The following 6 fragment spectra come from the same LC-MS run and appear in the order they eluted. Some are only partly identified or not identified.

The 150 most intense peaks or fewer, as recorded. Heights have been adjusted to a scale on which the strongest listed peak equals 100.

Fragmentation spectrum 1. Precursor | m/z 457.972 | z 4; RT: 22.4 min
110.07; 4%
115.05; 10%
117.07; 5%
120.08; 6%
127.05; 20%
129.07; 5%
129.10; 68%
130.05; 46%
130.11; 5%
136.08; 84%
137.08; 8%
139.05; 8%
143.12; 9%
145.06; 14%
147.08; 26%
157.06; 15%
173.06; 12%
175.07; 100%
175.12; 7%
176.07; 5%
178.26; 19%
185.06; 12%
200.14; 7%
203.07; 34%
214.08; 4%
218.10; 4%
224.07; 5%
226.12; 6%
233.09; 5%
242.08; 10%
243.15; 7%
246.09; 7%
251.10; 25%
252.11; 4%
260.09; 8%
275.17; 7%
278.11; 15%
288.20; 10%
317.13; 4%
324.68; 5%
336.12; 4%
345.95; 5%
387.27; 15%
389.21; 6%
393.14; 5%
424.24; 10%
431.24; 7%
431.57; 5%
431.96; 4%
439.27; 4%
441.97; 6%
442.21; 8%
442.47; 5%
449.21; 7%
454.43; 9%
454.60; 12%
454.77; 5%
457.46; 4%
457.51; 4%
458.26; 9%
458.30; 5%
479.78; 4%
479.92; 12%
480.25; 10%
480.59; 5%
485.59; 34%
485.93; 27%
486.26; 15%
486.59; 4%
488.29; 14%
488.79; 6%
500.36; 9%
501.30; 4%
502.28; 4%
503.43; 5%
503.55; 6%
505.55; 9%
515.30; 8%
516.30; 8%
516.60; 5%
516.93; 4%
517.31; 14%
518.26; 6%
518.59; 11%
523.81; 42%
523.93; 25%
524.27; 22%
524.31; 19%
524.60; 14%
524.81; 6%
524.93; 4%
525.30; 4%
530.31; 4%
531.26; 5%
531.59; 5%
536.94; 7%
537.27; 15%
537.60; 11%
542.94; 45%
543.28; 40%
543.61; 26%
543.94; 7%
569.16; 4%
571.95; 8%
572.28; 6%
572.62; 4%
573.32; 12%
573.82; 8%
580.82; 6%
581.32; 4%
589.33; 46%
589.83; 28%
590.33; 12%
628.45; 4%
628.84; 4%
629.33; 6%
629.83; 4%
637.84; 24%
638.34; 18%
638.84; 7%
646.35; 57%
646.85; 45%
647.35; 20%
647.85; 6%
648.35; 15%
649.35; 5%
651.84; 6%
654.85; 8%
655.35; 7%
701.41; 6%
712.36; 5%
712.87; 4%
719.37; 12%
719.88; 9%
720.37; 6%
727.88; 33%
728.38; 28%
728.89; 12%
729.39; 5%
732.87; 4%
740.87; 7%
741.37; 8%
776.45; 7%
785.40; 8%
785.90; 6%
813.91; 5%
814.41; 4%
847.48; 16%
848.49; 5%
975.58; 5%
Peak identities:
m/z 147.08: y1+ +Q
m/z 275.17: y2+ +K
m/z 389.21: y3+ +N
m/z 517.31: y4+ +K
m/z 324.68: y5++ +M
m/z 776.45: y6+ +K
m/z 847.48: y7+ +A
m/z 424.24: y7++
m/z 975.58: y8+ +K
m/z 488.29: y8++
m/z 523.81: y9++ +A
m/z 589.33: y10++ +M
m/z 646.35: y11++ +N
m/z 431.24: y11+++
m/z 727.88: y12++ +Y
m/z 485.59: y12+++
m/z 785.40: y13++ +D
m/z 523.93: y13+++
m/z 813.91: y14++ +G
m/z 542.94: y14+++
m/z 571.95: y15+++ +S
m/z 203.07: b2+ +DS
m/z 260.09: b3+ +G
m/z 129.07: y1-H2O+
m/z 130.05: y1-NH3+
m/z 479.78: y8-NH3++
m/z 515.30: y9-NH3++
m/z 580.82: y10-NH3++
m/z 637.84: y11-NH3++
m/z 719.37: y12-NH3++
m/z 185.06: b2-H2O+
m/z 242.08: b3-H2O+
m/z 175.07: a2+
m/z 117.07: internal-SG-CO
m/z 127.05: internal-SG-H2O
m/z 145.06: internal-SG
m/z 173.06: internal-GD
m/z 200.14: internal-AK
m/z 218.10: internal-NM-CO
m/z 243.15: internal-KN
m/z 246.09: internal-NM
m/z 278.11: internal-YN
m/z 317.13: internal-NMA
m/z 336.12: internal-GDY
m/z 393.14: internal-DYN
m/z 502.28: internal-KMKN
m/z 136.08: immonium Y
m/z 137.08: immonium Y 13C
m/z 176.07: a2+ 13C
m/z 431.57: y11+++ 13C
m/z 485.93: y12+++ 13C
m/z 486.26: y12+++ 13C2
m/z 486.59: y12+++ 13C3
m/z 488.79: y8++ 13C
m/z 524.27: y13+++ 13C
m/z 524.31: y9++ 13C
m/z 524.60: y13+++ 13C2
m/z 524.81: y9++ 13C2
m/z 524.93: y13+++ 13C3
m/z 543.28: y14+++ 13C
m/z 543.61: y14+++ 13C2
m/z 543.94: y14+++ 13C3
m/z 572.28: y15+++ 13C
m/z 572.62: y15+++ 13C2
m/z 581.32: y10-NH3++ 13C
m/z 589.83: y10++ 13C
m/z 590.33: y10++ 13C2
m/z 638.34: y11-NH3++ 13C
m/z 638.84: y11-NH3++ 13C2
m/z 646.85: y11++ 13C
m/z 647.35: y11++ 13C2
m/z 647.85: y11++ 13C3
m/z 719.88: y12-NH3++ 13C
m/z 720.37: y12-NH3++ 13C2
m/z 728.38: y12++ 13C
m/z 728.89: y12++ 13C2
m/z 729.39: y12++ 13C3
m/z 785.90: y13++ 13C
m/z 814.41: y14++ 13C
m/z 848.49: y7+ 13C
Candidates, best first:
#1 DSGDYNMAKAKMKNKQ [confident]
Modifications: none | Formula: C75H125N23O26S2 | Bond coverage: 15 of 15

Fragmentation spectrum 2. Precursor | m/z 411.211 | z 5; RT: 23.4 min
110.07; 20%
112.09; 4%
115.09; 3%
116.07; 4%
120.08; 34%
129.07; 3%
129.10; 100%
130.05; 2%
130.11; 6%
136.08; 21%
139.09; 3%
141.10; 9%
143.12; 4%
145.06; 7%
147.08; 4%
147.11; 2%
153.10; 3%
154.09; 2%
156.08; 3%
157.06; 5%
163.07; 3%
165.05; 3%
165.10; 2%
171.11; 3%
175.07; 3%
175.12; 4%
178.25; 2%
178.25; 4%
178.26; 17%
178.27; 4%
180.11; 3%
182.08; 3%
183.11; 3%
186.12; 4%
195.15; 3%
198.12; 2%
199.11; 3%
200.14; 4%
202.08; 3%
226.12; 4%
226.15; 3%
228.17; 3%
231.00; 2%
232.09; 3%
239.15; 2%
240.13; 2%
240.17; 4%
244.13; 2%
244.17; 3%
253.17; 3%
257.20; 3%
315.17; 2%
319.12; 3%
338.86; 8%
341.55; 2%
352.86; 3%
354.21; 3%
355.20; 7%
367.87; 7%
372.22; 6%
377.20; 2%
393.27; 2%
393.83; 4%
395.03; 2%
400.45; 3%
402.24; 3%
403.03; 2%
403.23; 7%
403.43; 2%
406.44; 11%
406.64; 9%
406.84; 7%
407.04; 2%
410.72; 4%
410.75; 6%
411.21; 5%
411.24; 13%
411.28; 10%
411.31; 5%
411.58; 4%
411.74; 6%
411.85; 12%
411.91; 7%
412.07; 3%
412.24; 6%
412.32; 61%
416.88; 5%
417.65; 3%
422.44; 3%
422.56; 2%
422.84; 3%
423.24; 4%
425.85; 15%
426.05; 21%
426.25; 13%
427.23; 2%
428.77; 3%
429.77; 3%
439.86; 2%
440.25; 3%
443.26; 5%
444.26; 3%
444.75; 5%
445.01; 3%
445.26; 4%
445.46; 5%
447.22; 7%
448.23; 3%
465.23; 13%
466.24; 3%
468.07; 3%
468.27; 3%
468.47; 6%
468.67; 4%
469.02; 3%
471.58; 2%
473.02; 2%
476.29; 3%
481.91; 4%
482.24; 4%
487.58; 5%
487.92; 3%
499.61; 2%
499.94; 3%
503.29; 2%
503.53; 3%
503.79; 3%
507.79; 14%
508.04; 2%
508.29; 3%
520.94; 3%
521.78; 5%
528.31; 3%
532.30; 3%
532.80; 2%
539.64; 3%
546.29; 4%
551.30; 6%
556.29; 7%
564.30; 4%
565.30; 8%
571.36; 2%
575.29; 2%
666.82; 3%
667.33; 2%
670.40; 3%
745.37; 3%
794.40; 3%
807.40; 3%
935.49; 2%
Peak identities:
m/z 163.07: y2+ +GS
m/z 465.23: y5+ +KSS
m/z 564.30: y6+ +V
m/z 257.20: b2+ +KK
m/z 129.10: b2++
m/z 372.22: b3+ +D
m/z 443.26: b4+ +A
m/z 571.36: b5+ +K
m/z 935.49: b8+ +SNY
m/z 532.30: b9++ +K
m/z 355.20: b9+++
m/z 794.40: b13++
m/z 145.06: y2-H2O+
m/z 232.09: y3-H2O+
m/z 319.12: y4-H2O+
m/z 447.22: y5-H2O+
m/z 546.29: y6-H2O+
m/z 240.17: b2-NH3+
m/z 354.21: b3-H2O+
m/z 411.21: p^5
m/z 315.17: internal-KDA
m/z 120.08: immonium F
m/z 136.08: immonium Y
m/z 444.26: b4+ 13C
m/z 448.23: y5-H2O+ 13C
Candidates, best first:
#1 KKDAKSNYKM[Oxidation]MFVKSSGS [possible]
#2 KKDAKSNYKMM[Oxidation]FVKSSGS [unlikely]
Localization is not certain.

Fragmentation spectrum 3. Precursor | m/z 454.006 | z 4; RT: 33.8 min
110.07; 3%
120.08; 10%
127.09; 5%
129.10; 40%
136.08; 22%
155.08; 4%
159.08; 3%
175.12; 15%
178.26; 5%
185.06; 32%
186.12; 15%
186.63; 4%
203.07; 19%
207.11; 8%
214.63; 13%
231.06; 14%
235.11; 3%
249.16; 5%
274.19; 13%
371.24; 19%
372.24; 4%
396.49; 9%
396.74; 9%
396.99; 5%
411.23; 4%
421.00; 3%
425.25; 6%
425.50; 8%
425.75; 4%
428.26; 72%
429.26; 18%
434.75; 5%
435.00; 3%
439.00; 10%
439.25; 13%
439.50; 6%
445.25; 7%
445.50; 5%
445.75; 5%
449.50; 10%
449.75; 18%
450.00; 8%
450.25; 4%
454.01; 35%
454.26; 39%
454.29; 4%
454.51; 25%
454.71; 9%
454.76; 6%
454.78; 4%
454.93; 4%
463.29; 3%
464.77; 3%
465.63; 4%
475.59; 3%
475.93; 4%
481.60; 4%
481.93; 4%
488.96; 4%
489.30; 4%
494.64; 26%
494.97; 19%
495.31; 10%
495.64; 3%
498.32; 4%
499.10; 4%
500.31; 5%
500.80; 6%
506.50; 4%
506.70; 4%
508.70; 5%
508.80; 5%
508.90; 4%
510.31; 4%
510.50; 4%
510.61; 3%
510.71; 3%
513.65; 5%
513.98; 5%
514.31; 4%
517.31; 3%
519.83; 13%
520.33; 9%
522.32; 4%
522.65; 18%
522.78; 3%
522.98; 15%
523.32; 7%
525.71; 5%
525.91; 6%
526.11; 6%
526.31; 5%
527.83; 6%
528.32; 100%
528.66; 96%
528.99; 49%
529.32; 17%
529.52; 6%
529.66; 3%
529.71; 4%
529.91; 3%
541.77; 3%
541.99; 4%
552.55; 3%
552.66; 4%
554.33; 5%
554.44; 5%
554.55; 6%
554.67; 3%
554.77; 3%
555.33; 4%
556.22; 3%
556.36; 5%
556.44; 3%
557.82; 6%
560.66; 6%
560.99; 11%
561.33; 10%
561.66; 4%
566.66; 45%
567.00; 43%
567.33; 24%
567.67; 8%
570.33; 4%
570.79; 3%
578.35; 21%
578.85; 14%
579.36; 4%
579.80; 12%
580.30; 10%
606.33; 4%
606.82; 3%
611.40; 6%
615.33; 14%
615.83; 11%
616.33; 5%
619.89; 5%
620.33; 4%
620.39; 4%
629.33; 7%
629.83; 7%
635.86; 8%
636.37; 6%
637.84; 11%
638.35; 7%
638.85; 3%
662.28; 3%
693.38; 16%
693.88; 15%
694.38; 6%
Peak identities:
m/z 175.12: y1+ +R
m/z 274.19: y2+ +V
m/z 371.24: y3+ +P
m/z 186.12: y3++
m/z 428.26: y4+ +G
m/z 214.63: y4++
m/z 556.36: y5+ +K
m/z 463.29: y8++ +RNV
m/z 519.83: y9++ +I
m/z 619.89: y11++ +SI
m/z 465.63: y12+++ +R
m/z 494.64: y13+++ +S
m/z 528.32: y14+++ +T
m/z 396.49: y14++++
m/z 566.66: y15+++ +D
m/z 425.25: y15++++
m/z 231.06: b2+ +DD
m/z 662.28: b6+
m/z 522.78: b9++ +IIR
m/z 579.80: b10++ +N
m/z 629.33: b11++ +V
m/z 693.38: b12++ +K
m/z 481.60: b13+++ +G
m/z 411.23: y4-NH3+
m/z 570.79: b10-H2O++
m/z 620.33: b11-H2O++
m/z 203.07: a2+
m/z 449.50: p-H2O++++
m/z 449.75: p-NH3++++
m/z 454.01: p++++
m/z 127.09: internal-GP-CO
m/z 155.08: internal-GP
m/z 498.32: internal-RNVK
m/z 186.63: y3++ 13C
m/z 372.24: y3+ 13C
m/z 396.74: y14++++ 13C
m/z 396.99: y14++++ 13C2
m/z 425.50: y15++++ 13C
m/z 425.75: y15++++ 13C2
m/z 429.26: y4+ 13C
m/z 450.00: p-NH3++++ 13C
m/z 450.25: p-NH3++++ 13C2
m/z 454.26: p++++ 13C
m/z 454.51: p++++ 13C2
m/z 454.76: p++++ 13C3
m/z 481.93: b13+++ 13C
m/z 494.97: y13+++ 13C
m/z 495.31: y13+++ 13C2
m/z 495.64: y13+++ 13C3
m/z 520.33: y9++ 13C
m/z 528.66: y14+++ 13C
m/z 528.99: y14+++ 13C2
m/z 529.32: y14+++ 13C3
m/z 567.00: y15+++ 13C
m/z 567.33: y15+++ 13C2
m/z 567.67: y15+++ 13C3
m/z 580.30: b10++ 13C
m/z 620.39: y11++ 13C
m/z 629.83: b11++ 13C
m/z 693.88: b12++ 13C
m/z 694.38: b12++ 13C2
Candidates, best first:
#1 DDTSRSIIRNVKGPVR [confident]
Modifications: none | Formula: C75H133N27O25 | Bond coverage: 15 of 15

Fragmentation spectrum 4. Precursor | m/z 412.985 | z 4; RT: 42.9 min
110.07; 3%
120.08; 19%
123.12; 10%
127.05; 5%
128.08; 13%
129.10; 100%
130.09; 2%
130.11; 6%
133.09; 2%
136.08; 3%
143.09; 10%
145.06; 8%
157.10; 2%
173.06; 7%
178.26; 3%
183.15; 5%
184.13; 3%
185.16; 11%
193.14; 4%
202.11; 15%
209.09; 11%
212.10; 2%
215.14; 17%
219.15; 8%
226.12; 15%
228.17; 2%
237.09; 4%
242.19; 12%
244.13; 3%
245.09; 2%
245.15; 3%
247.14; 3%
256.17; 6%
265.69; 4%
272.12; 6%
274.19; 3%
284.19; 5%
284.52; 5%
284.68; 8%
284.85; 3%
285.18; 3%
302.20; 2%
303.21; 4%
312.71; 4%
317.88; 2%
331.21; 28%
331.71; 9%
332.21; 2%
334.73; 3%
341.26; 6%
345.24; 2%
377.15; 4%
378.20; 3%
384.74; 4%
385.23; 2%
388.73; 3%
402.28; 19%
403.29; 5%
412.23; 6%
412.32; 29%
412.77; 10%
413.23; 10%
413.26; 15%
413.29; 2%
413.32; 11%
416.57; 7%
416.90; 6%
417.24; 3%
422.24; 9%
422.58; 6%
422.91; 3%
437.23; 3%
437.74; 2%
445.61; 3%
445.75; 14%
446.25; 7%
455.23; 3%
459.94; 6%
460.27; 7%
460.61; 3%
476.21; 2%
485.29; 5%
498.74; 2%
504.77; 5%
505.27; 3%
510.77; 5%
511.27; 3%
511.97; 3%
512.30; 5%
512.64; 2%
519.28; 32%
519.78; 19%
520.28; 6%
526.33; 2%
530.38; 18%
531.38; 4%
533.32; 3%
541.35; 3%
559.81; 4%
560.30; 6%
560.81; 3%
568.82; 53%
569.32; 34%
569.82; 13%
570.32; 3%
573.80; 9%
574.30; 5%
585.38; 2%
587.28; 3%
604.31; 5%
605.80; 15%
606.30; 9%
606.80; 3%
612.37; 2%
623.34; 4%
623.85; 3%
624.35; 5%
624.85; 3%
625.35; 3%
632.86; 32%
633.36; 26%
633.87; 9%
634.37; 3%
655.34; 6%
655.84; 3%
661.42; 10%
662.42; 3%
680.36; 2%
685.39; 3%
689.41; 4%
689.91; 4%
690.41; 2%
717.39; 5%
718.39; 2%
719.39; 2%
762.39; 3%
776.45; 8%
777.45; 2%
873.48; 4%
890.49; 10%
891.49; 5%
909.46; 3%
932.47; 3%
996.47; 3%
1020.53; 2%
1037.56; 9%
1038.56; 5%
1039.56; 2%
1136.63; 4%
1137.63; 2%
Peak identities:
m/z 303.21: y2+ +RK
m/z 402.28: y3+ +V
m/z 530.38: y4+ +K
m/z 265.69: y4++
m/z 661.42: y5+ +M
m/z 331.21: y5++
m/z 776.45: y6+ +D
m/z 388.73: y6++
m/z 890.49: y7+ +N
m/z 445.75: y7++
m/z 1037.56: y8+ +F
m/z 519.28: y8++
m/z 1136.63: y9+ +V
m/z 568.82: y9++
m/z 632.86: y10++ +K
m/z 422.24: y10+++
m/z 689.41: y11++ +I
m/z 459.94: y11+++
m/z 511.97: y13+++ +GV
m/z 173.06: b2+ +DG
m/z 272.12: b3+ +V
m/z 612.37: b6+ +IKV
m/z 873.48: b8+ +FN
m/z 129.10: y1-H2O+
m/z 130.09: y1-NH3+
m/z 437.23: y7-NH3++
m/z 1020.53: y8-NH3+
m/z 510.77: y8-NH3++
m/z 559.81: y9-H2O++
m/z 560.30: y9-NH3++
m/z 624.35: y10-NH3++
m/z 145.06: a2+
m/z 244.13: a3+
m/z 157.10: internal-GV
m/z 219.15: internal-VF-CO
m/z 228.17: internal-KV
m/z 242.19: internal-IK
m/z 247.14: internal-VF
m/z 341.26: internal-VIK
m/z 377.15: internal-FND
m/z 476.21: internal-VFND
m/z 120.08: immonium F
m/z 130.11: y1-H2O+ 13C
m/z 331.71: y5++ 13C
m/z 332.21: y5++ 13C2
m/z 403.29: y3+ 13C
m/z 422.58: y10+++ 13C
m/z 422.91: y10+++ 13C2
m/z 437.74: y7-NH3++ 13C
m/z 446.25: y7++ 13C
m/z 460.27: y11+++ 13C
m/z 460.61: y11+++ 13C2
m/z 511.27: y8-NH3++ 13C
m/z 512.30: y13+++ 13C
m/z 512.64: y13+++ 13C2
m/z 519.78: y8++ 13C
m/z 520.28: y8++ 13C2
m/z 531.38: y4+ 13C
m/z 560.81: y9-NH3++ 13C
m/z 569.32: y9++ 13C
m/z 569.82: y9++ 13C2
m/z 570.32: y9++ 13C3
m/z 624.85: y10-NH3++ 13C
m/z 625.35: y10-NH3++ 13C2
m/z 633.36: y10++ 13C
m/z 633.87: y10++ 13C2
m/z 634.37: y10++ 13C3
m/z 662.42: y5+ 13C
m/z 689.91: y11++ 13C
m/z 690.41: y11++ 13C2
m/z 777.45: y6+ 13C
m/z 891.49: y7+ 13C
m/z 1038.56: y8+ 13C
m/z 1039.56: y8+ 13C2
m/z 1137.63: y9+ 13C
Candidates, best first:
#1 DGVIKVFNDMKVRK [confident]
Modifications: none | Formula: C73H125N21O20S | Bond coverage: 12 of 13

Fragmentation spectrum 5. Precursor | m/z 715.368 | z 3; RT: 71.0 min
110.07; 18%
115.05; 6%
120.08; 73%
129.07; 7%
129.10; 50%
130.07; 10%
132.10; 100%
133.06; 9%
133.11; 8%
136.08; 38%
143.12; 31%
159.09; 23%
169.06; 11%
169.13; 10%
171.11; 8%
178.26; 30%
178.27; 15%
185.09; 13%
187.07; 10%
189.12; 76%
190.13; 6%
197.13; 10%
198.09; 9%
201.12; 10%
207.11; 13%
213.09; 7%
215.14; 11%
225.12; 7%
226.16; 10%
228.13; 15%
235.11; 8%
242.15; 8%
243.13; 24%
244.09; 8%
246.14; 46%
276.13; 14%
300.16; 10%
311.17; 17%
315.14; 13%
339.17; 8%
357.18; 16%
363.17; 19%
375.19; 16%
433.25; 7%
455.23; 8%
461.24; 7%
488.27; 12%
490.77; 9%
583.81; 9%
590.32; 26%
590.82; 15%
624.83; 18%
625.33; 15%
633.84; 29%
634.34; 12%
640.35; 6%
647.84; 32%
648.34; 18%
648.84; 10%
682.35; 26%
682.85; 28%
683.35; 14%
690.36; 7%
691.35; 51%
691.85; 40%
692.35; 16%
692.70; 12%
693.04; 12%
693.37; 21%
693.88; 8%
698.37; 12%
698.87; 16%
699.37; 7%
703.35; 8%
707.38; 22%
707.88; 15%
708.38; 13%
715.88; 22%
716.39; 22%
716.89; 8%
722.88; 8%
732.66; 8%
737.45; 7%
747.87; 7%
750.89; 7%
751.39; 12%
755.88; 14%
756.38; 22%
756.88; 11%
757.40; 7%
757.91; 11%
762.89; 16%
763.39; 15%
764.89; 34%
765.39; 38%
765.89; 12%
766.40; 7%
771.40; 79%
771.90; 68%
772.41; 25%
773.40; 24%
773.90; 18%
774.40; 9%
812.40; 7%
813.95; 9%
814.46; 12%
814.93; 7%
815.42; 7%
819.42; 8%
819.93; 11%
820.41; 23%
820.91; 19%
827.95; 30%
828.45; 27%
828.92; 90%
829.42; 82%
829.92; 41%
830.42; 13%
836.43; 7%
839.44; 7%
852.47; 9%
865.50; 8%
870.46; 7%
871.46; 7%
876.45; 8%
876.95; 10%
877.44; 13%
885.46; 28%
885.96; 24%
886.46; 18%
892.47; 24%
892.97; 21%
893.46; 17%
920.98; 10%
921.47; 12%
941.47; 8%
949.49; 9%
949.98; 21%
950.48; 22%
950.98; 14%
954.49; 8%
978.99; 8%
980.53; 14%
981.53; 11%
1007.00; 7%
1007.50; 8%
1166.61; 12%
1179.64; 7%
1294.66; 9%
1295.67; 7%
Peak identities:
m/z 132.10: y1+ +L
m/z 189.12: y2+ +G
m/z 246.14: y3+ +G
m/z 375.19: y4+ +E
m/z 488.27: y5+ +L
m/z 213.09: b2+ +DP
m/z 852.47: b8+
m/z 980.53: b9+ +Q
m/z 490.77: b9++
m/z 1166.61: b10+ +W
m/z 583.81: b10++
m/z 1294.66: b11+ +Q
m/z 647.84: b11++
m/z 691.35: b12++ +S
m/z 764.89: b13++ +F
m/z 828.92: b14++ +Q
m/z 885.46: b15++ +L
m/z 949.98: b16++ +E
m/z 1007.00: b18++ +GG
m/z 171.11: y2-H2O+
m/z 228.13: y3-H2O+
m/z 357.18: y4-H2O+
m/z 682.35: b12-H2O++
m/z 755.88: b13-H2O++
m/z 756.38: b13-NH3++
m/z 820.41: b14-NH3++
m/z 876.45: b15-H2O++
m/z 876.95: b15-NH3++
m/z 941.47: b16-NH3++
m/z 185.09: a2+
m/z 115.05: internal-GG
m/z 169.06: internal-EG-H2O
m/z 187.07: internal-EG
m/z 207.11: internal-SF-CO
m/z 215.14: internal-LE-CO
m/z 225.12: internal-LE-H2O
m/z 226.16: internal-PK
m/z 235.11: internal-SF
m/z 242.15: internal-QL
m/z 243.13: internal-LE
m/z 244.09: internal-EGG
m/z 276.13: internal-FQ
m/z 300.16: internal-LEG
m/z 315.14: internal-QW
m/z 363.17: internal-QSF
m/z 120.08: immonium F
m/z 159.09: immonium W
m/z 133.11: y1+ 13C
m/z 190.13: y2+ 13C
m/z 648.34: b11++ 13C
m/z 648.84: b11++ 13C2
m/z 682.85: b12-H2O++ 13C
m/z 683.35: b12-H2O++ 13C2
m/z 691.85: b12++ 13C
m/z 692.35: b12++ 13C2
m/z 756.88: b13-NH3++ 13C
m/z 765.39: b13++ 13C
m/z 765.89: b13++ 13C2
m/z 766.40: b13++ 13C3
m/z 820.91: b14-NH3++ 13C
m/z 829.42: b14++ 13C
m/z 829.92: b14++ 13C2
m/z 830.42: b14++ 13C3
m/z 877.44: b15-NH3++ 13C
m/z 885.96: b15++ 13C
m/z 886.46: b15++ 13C2
m/z 950.48: b16++ 13C
m/z 950.98: b16++ 13C2
m/z 981.53: b9+ 13C
m/z 1007.50: b18++ 13C
m/z 1295.67: b11+ 13C
Candidates, best first:
#1 DPKGNRIAQWQSFQLEGGL [confident]
Modifications: none | Formula: C95H146N28O29 | Bond coverage: 12 of 18

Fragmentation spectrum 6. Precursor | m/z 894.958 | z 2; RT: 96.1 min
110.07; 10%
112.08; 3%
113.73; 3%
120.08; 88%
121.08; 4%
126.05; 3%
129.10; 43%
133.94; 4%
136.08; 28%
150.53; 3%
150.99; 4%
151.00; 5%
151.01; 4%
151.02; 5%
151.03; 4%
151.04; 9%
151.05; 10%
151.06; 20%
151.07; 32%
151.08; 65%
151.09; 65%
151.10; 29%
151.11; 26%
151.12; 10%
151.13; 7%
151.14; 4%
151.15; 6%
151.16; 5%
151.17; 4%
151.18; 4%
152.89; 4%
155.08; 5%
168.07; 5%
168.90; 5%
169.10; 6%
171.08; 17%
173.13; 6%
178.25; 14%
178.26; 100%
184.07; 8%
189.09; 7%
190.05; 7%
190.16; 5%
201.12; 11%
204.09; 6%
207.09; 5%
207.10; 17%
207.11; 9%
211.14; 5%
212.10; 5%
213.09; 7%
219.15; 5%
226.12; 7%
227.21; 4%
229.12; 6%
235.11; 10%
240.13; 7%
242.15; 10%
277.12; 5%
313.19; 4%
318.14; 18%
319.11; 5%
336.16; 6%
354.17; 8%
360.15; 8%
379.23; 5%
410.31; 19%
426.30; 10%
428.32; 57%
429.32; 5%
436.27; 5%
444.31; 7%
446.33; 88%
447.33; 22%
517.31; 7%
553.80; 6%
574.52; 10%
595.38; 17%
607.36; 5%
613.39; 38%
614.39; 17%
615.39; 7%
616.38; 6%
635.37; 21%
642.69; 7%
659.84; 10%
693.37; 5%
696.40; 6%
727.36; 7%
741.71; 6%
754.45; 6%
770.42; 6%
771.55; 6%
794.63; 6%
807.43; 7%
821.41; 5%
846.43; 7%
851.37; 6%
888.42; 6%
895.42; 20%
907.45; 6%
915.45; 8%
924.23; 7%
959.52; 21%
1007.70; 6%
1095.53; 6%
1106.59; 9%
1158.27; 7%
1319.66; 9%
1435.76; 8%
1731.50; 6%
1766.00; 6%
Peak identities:
m/z 207.10: y2+ +ST
m/z 354.17: y3+ +F
m/z 242.15: b2+ +LQ
m/z 517.31: b4+ +KF
m/z 616.38: b5+ +V
m/z 846.43: b7+ +DD
m/z 959.52: b8+ +L
m/z 1106.59: b9+ +F
m/z 553.80: b9++
m/z 189.09: y2-H2O+
m/z 336.16: y3-H2O+
m/z 1319.66: b11-NH3+
m/z 659.84: b11-H2O++
m/z 120.08: immonium F
m/z 121.08: immonium F 13C
Candidates, best first:
#1 LQKFVDDLFETVFST [confident]
Modifications: none | Formula: C84H125N17O26 | Bond coverage: 8 of 14

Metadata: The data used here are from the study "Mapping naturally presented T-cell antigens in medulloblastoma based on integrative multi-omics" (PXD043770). The sample was obtained from Homo sapiens. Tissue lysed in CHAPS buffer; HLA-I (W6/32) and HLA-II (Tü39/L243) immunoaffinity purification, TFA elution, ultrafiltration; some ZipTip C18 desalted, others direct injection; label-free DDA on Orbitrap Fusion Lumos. The sample: material: brain tumor tissue; clinical group: medulloblastoma; extract: HLA class II immunoprecipitation (Tü39 and L243). Keep in mind that nobody digested this sample with a protease before measuring it. The measurements used Orbitrap Fusion Lumos as the mass spectrometer and HCD for fragmentation.